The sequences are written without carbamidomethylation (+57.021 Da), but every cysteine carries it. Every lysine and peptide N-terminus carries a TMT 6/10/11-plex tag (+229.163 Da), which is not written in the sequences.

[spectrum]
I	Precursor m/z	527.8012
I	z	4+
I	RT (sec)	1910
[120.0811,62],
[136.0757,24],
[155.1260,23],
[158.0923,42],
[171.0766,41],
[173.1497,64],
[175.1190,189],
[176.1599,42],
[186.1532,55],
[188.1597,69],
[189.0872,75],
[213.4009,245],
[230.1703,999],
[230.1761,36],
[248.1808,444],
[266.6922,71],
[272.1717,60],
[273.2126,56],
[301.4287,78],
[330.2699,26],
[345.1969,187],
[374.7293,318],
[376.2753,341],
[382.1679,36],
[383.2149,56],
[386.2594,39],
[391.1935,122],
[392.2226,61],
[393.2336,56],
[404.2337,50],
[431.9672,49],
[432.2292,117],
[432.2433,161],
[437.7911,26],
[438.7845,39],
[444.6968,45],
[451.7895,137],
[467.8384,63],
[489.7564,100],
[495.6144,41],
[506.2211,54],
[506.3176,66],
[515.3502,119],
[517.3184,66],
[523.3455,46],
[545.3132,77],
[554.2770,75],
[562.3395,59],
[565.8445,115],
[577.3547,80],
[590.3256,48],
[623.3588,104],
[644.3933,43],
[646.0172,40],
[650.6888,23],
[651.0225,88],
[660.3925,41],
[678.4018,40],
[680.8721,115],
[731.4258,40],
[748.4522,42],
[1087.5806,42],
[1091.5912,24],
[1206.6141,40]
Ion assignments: 376.28: y1+; 266.69: y2++; 748.45: y4+; 374.73: y4++; 432.24: y5++; 489.76: y6++; 1206.61: y8+; 345.20: b1+; 432.23: b2+; 545.31: b3+; 451.79: b4++; 565.84: b6++; 623.36: b7++; 680.87: b8++; 515.35: y2-NH3+; 644.39: y3-NH3+; 731.43: y4-NH3+; 404.23: a2+; 517.32: a3+; 230.17: intact tag
First choice: DSIKLDDDSERK (prob. 0.99)
Molecular formula: C81[13C]12H157N20[15N]3O31 | Explained intensity: 52% | Protein: Cullin-associated NEDD8-dissociated protein 1 (Cand1, Q6ZQ38) | Protein's organism: Mus musculus | Precursor neutral mass: 2107.176 Da | Stretches of unproven order: L5-D6, S9-E10

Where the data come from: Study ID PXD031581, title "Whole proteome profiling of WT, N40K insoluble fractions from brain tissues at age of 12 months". The analysed material came from Mus musculus. The sample: run type: fraction series; material: hippocampus; time: 12 months of age; extract: RIPA-insoluble fraction (8 M urea, 2% SDS); tmt mix: wild type and N40K transgenic; fraction: 32. The peptides come from proteins digested with trypsin. MS instrument: Q Exactive HF | fragmentation: HCD.